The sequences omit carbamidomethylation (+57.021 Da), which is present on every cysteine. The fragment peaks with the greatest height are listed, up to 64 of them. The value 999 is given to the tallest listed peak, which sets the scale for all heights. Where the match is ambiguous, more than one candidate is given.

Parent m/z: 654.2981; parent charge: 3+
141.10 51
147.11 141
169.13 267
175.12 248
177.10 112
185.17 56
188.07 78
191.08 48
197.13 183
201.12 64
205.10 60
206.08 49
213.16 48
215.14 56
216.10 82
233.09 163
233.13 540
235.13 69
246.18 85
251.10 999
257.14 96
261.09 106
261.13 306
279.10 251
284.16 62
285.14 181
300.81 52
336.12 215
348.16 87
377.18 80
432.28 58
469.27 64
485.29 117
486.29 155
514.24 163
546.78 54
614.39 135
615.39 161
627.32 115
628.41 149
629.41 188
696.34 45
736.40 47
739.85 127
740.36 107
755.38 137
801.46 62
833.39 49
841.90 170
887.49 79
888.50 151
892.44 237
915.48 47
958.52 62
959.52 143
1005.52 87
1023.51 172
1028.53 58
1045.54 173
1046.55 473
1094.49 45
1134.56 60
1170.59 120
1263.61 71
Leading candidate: DYGFSQEEIHQLHSDR (very high, 99%)
Elemental formula: C84H121N25O30 | Explained intensity: 34% | Stretches of unproven order: D1-Y2, S14-D15
Identified fragments: y1+ = 175.12; y3+ = 377.18; y4+ = 514.24; y5+ = 627.32; y6+ = 755.38; y7+ = 892.44; y8+ = 1005.52; y9+ = 1134.56; y10+ = 1263.61; y11++ = 696.34; y12++ = 739.85; y14++ = 841.90; b2+ = 279.10; b3+ = 336.12; y14-NH3++ = 833.39; a2+ = 251.10
Apparently also in the isolation window: M(ox)LSASGDPVSVVK (2+), giving y1+ = 147.11; y2+ = 246.18; b2+ = 261.13; b3+ = 348.16; y4+ = 432.28; y9+ = 887.49; y10+ = 958.52

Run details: Taxonomy: Rattus norvegicus. Proteins were subjected to digestion with trypsin. Tandem mass spectra were obtained on Q Exactive by means of HCD fragmentation.